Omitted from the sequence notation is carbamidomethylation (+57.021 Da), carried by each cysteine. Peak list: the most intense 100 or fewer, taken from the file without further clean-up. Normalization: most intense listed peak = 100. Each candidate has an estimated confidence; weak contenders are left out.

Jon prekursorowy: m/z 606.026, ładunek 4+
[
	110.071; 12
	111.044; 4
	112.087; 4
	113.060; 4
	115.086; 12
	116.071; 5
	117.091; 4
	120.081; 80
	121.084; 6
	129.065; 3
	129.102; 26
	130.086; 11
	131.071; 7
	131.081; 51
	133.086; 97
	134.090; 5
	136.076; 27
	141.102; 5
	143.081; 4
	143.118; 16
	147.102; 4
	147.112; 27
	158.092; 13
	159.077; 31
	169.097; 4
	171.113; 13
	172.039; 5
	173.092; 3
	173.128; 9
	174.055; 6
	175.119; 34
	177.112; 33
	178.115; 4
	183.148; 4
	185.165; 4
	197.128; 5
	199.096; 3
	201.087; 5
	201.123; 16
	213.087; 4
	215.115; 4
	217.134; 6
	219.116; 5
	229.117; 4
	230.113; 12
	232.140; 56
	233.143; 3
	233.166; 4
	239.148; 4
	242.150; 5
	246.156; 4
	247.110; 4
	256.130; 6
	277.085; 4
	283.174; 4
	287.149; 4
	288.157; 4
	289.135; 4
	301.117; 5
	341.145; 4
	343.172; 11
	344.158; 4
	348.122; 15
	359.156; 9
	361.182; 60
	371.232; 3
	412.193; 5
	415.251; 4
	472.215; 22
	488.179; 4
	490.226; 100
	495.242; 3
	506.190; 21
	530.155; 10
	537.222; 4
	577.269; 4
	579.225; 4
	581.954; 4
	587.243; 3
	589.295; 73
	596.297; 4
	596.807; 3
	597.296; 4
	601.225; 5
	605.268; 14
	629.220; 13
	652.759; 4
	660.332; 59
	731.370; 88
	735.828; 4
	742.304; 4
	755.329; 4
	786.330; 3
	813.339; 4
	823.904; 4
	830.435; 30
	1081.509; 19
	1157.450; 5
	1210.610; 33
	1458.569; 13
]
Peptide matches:
1. SAAEM[+15.9949]VLADDNFSSIVAAVEEGR with an aluminium ion in place of three protons (+23.958 Da); the site is not settled | 90%
Measured neutral mass: 2420.075 Da
Labelled peaks: 112.087 immonium R-NH3 | 115.086 internal-AA-CO | 120.081 immonium F | 121.084 immonium F 13C | 131.081 a2 | 143.081 internal-AA | 143.118 internal-VA-CO | 158.092 y1-NH3 | 159.077 b2 | 171.113 internal-VA | 173.128 internal-SI-CO | 175.119 y1 | 201.123 internal-SI | 215.115 y2-NH3 | 219.116 internal-M[+15.9949]V-CO | 229.117 internal-VE | 230.113 b3 | 232.140 y2 | 233.143 y2 13C | 242.150 internal-VAA | 247.110 internal-M[+15.9949]V | 288.157 internal-SSI | 343.172 y3-H2O | 344.158 y3-NH3 | 361.182 y3 | 371.232 internal-SIVA | 472.215 y4-H2O | 490.226 y4 | 530.155 b5 | 589.295 y5 | 601.225 a6 | 629.220 b6 | 660.332 y6 | 731.370 y7 | 742.304 b7 | 813.339 b8 | 830.435 y8

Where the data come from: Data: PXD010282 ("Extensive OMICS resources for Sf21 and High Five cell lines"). The study covers Spodoptera frugiperda and Trichoplusia ni. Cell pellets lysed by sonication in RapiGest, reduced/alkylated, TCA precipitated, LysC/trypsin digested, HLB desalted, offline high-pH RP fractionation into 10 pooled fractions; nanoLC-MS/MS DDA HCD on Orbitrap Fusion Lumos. Sample conditions: strain: Sf21; material: cells; extract: tryptic peptides, high pH reversed-phase prefractionated; method: MaxQuant Andromeda peak list, HCD FTMS. Digestion enzyme: trypsin. Processing: isotope clusters collapsed and converted to charge 1; other peaks left as measured.